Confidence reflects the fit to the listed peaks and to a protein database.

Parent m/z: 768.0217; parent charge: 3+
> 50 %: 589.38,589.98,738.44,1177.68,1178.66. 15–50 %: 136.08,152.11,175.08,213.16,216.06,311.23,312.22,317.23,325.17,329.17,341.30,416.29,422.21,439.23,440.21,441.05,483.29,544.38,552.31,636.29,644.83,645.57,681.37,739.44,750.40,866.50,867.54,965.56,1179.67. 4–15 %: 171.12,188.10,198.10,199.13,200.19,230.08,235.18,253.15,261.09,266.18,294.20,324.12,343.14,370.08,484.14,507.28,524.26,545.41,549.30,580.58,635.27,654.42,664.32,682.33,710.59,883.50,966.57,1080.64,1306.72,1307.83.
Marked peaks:
y1	175.08
y3	317.23
y5	544.38
y6	681.37
y6++	341.30
y7	738.44
y8	866.50
y9	965.56
y9++	483.29
y10	1080.64
y11	1177.68
y11++	589.38
y12	1306.72
y13++	710.59
b2	216.06
b3	329.17
b8	883.50
b2-H2O	198.10
b3-H2O	311.23
b3-NH3	312.22
b6-H2O	636.29
a2	188.10
y4 or b4	416.29
y5 iso1	545.41
y6 iso1	682.33
y7 iso1	739.44
y8 iso1	867.54
y9 iso1	966.57
y11 iso1	1178.66
y12 iso1	1307.83
Putative peptide: QSLSS[Phospho]ADNLEPDVQGHQVAAR
Assignment confidence: probable, 90%
Runners-up: QSLS[Phospho]SADNLEPDVQGHQVAAR - outside chance, 5%
The doubt is over which residue is modified.
Chemical formula: C91H149N30O38P
Precursor error: +2.0 ppm
Share of listed intensity explained: 57%
Species: Mus musculus
Order not fixed by the main ion series: Q1-S2, S4-N8, Q17-V18

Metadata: Taxon: Mus musculus. Instrument = Orbitrap Fusion Lumos. Fragment tolerance: 0.5 m/z.